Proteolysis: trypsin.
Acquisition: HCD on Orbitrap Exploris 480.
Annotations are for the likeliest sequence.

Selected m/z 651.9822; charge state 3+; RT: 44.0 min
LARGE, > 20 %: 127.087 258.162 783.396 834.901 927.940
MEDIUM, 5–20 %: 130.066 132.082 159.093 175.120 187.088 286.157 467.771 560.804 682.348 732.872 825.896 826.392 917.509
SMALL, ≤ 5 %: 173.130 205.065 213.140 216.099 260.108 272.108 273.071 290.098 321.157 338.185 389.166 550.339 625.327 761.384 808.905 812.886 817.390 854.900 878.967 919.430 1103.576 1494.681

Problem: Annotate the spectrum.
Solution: imm. W at 159.09 | y1+ at 175.12 | internal-CT at 205.07 | internal-TN at 216.10 | a2+ at 258.16 | b2+ at 286.16 | internal-WC at 290.10 | y2-NH3+ at 321.16 | y2+ at 338.19 | b3+ at 389.17 | y7++ at 467.77 | y4+ at 550.34 | y9++ at 560.80 | y10++ at 625.33 | y11++ at 682.35 | y12++ at 732.87 | y13++ at 783.40 | y14-H2O++ at 825.90 | y14-NH3++ at 826.39 | y14++ at 834.90 | y7-NH3+ at 917.51 | y15-NH3++ at 919.43 | y15++ at 927.94 | y9-NH3+ at 1103.58

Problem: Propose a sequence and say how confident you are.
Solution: VWCTTNEGEPMRIVYR (very high)